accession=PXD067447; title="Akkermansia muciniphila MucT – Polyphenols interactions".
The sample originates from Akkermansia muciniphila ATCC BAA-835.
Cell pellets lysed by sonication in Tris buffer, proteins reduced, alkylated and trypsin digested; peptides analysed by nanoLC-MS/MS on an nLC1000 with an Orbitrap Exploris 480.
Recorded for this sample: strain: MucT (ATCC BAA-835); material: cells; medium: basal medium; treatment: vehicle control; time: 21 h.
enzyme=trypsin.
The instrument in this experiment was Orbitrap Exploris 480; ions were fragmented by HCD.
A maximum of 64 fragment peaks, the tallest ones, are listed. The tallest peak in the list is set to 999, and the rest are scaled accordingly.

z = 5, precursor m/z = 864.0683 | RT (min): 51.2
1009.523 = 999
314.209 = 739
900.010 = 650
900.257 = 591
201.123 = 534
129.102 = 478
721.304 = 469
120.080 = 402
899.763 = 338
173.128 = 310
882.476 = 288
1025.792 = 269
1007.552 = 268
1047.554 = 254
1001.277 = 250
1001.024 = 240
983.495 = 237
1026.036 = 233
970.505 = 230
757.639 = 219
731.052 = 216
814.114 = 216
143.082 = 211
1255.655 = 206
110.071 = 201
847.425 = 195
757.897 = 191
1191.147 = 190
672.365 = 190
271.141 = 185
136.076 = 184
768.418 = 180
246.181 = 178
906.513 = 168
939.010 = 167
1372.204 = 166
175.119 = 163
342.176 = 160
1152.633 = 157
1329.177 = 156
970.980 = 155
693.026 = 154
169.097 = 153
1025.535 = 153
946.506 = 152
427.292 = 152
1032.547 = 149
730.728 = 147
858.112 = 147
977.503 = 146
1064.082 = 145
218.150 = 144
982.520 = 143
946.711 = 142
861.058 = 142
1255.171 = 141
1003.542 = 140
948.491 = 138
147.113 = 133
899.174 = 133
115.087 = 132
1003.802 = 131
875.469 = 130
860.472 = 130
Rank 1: C[Propionamide]QRFDLRPIPSEIIAEHLLHIASAEGVSLSREAAFAVAK
Match confidence: 0.35
Competing matches: none found
Neutral mass: 4315.305 Da
Identified fragments: y2-NH3+ at 201.123, y1-H2O+ at 129.102, b5+ at 721.304, immonium F at 120.080, y18++ at 882.476, y20++ at 1007.552, b16++ at 970.505, b20+++ at 814.114, immonium H at 110.071, b19+++ at 768.418, y19++ at 939.010, b17+++ at 693.026, y10-NH3+ at 1032.547, b18+++ at 730.728, y21++ at 1064.082, y2+ at 218.150, y1+ at 147.113, b22+++ at 875.469, prec-H2O^5 at 860.472